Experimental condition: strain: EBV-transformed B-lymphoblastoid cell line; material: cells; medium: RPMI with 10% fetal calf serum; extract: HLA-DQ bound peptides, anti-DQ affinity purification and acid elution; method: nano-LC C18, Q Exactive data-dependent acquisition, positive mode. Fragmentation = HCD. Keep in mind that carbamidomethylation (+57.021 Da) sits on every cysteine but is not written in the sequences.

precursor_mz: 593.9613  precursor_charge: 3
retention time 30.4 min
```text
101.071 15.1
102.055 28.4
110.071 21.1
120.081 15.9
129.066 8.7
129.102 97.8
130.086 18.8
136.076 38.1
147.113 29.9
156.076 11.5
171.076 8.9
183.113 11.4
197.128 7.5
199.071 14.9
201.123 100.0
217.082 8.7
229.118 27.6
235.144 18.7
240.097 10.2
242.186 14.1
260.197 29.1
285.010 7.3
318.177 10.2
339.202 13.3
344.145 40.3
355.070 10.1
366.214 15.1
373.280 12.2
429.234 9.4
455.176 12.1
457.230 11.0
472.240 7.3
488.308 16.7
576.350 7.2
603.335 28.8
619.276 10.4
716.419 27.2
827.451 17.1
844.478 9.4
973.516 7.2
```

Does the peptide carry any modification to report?
Yes, the peptide bears oxidation on M5.

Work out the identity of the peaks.
201.123 → a2
129.102 → y1-H2O
344.145 → int(LDD)
147.113 → y1
260.197 → y2
603.335 → y5
102.055 → imm(E)
229.118 → b2
716.419 → y6
130.086 → y1-NH3
827.451 → y7-NH3
488.308 → y4
101.071 → imm(Q)
199.071 → int(SE-H2O)
242.186 → y2-H2O
339.202 → b3-H2O
373.280 → y3
457.230 → int(LDDI)
619.276 → b5
844.478 → y7
217.082 → int(SE)
472.240 → b4
973.516 → y8

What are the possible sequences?
- DLKDM(+15.99)TSEQLDDILK | 99%

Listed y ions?
y1, y2, y3, y4, y5, y6, y7 and y8.

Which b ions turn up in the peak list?
b2, b4 and b5.

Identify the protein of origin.
Sodium/potassium-transporting ATPase subunit alpha-1 (ATP1A1, P05023), residues 669 to 683.

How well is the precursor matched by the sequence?
theoretical_mz=593.9609; error=+0.7 ppm.